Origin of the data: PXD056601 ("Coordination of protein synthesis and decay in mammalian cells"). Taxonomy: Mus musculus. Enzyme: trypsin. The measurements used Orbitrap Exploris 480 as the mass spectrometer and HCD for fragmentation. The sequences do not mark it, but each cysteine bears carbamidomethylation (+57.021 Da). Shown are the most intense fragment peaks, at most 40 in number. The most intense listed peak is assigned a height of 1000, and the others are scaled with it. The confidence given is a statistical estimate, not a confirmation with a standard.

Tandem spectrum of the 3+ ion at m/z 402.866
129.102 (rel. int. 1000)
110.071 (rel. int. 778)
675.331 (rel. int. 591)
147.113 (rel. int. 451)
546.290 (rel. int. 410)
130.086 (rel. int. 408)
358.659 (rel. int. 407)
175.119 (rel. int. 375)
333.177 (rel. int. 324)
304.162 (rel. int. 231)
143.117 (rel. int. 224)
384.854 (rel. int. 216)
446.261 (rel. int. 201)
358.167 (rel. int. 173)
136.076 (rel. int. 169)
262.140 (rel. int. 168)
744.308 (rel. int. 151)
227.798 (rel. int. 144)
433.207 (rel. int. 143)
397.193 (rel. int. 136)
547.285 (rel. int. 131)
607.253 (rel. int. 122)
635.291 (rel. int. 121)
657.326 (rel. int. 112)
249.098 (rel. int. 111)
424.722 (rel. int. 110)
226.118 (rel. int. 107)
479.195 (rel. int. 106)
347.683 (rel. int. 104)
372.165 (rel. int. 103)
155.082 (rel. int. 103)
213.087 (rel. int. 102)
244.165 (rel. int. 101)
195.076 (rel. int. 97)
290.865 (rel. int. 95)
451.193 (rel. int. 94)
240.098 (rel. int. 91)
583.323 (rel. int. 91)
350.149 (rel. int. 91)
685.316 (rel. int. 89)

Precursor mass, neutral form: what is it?
Result 1205.576 Da; calc: (m/z − 1.00728) × 3.

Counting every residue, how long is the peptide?
Length: 10 residues.

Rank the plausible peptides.
1. QETHQHLADK 99%

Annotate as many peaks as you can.
147.11 (y1+ +K), 262.14 (y2+ +D), 333.18 (y3+ +A), 446.26 (y4+ +L), 583.32 (y5+ +H), 424.72 (y7++ +HQ), 129.10 (y1-H2O+), 130.09 (y1-NH3+), 347.68 (y6-NH3++), 240.10 (b2-H2O+), 607.25 (b5-NH3+), 744.31 (b6-NH3+), 372.17 (b6-H2O++), 397.19 (parent-NH3+++), 110.07 (H immonium)

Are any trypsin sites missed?
Missed cleavages: none.

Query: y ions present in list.
y1, y2, y3, y4, y5 and y7.